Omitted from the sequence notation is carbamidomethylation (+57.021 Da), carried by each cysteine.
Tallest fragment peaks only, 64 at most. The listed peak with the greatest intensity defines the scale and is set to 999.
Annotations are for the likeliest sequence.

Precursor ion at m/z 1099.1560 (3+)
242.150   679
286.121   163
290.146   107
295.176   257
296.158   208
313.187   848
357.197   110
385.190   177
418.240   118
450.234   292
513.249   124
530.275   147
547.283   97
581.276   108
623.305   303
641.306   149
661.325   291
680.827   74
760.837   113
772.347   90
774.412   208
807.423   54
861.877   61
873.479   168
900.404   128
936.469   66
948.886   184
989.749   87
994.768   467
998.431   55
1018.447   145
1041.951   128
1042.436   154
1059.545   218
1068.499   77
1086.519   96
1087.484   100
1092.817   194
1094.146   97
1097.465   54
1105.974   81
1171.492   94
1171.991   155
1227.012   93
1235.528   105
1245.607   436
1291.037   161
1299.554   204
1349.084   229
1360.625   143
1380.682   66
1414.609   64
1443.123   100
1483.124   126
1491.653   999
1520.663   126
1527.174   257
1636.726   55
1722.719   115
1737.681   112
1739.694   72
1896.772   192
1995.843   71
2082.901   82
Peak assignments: none made
Candidates: not identified
Precursor neutral mass: 3294.446 Da

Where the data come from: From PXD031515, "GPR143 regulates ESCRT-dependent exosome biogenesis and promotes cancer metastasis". The sample analysed here came from Homo sapiens. Recorded on Q Exactive.